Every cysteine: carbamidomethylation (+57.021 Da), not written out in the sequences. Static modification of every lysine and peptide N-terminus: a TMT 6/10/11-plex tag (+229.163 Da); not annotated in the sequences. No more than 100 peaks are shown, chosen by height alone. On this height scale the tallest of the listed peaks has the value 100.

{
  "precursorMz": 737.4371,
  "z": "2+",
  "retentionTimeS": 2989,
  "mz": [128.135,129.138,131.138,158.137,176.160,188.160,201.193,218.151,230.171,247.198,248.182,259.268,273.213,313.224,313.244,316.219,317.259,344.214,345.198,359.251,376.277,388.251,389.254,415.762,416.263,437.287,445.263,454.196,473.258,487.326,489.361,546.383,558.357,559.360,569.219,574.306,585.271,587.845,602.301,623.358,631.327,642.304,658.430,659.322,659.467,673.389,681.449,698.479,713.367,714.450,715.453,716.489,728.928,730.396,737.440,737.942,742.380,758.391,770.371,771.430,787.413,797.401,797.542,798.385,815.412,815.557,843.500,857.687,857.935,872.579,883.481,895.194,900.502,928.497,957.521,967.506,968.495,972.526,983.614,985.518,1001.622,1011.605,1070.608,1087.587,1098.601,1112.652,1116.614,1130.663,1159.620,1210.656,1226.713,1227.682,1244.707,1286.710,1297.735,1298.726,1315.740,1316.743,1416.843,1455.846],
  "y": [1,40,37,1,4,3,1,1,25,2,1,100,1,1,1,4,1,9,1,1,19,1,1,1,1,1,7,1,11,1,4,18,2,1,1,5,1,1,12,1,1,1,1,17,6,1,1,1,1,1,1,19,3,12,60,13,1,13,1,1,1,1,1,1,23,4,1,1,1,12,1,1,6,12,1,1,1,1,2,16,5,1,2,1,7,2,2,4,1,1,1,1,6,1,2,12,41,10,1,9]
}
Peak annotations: y1 +K (376.277), y2 +I (489.361), y3 +G (546.383), y4 +I (659.467), y5 +G (716.489), y6 +V (815.557), y7 +G (872.579), y8 +E (1001.622), y9 +E (1130.663), b1 +N (344.214), b2 +E (473.258), b3 +E (602.301), b4 +G (659.322), b5 +V (758.391), b6 +G (815.412), b7 +I (928.497), b8 +G (985.518), b9 +I (1098.601), y1-NH3 (359.251), y8-H2O (983.614), y9-H2O (1112.652), b3-NH3 (585.271), b6-H2O (797.401), b6-NH3 (798.385), b8-H2O (967.506), b8-NH3 (968.495), a1 (316.219), a2 (445.263), a3 (574.306), a4 (631.327), a5 (730.396), a6 (787.413), a7 (900.502), a8 (957.521), a9 (1070.608), precursor-NH3++ (728.928), precursor++ (737.440), whole tag (230.171), tag reporter (128.135), tag reporter (129.138), tag reporter (131.138), precursor++ iso1 (737.942)
First choice: NEEGVGIGIK (secure)
Molecular formula: C59[13C]8H114N14[15N]2O20
Calculated monoisotopic mass: 1472.8604 Da
Precursor mass error: -0.5 ppm
Matched intensity: 66%
Protein: Glyoxal reductase (yvgN, O32210)
Protein's organism: Bacillus subtilis
Neutral mass: 1472.860 Da

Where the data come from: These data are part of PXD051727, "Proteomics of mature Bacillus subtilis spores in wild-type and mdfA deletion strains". Taxon: Bacillus subtilis PY79. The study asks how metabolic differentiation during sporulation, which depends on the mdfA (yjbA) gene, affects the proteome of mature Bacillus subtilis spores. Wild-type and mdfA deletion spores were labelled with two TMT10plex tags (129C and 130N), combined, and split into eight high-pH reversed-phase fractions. Recorded for this sample: strain: PY79; material: mature spores; extract: high pH reversed-phase peptide fraction; fraction: 3. Digested with trypsin. Instrument = Orbitrap Fusion.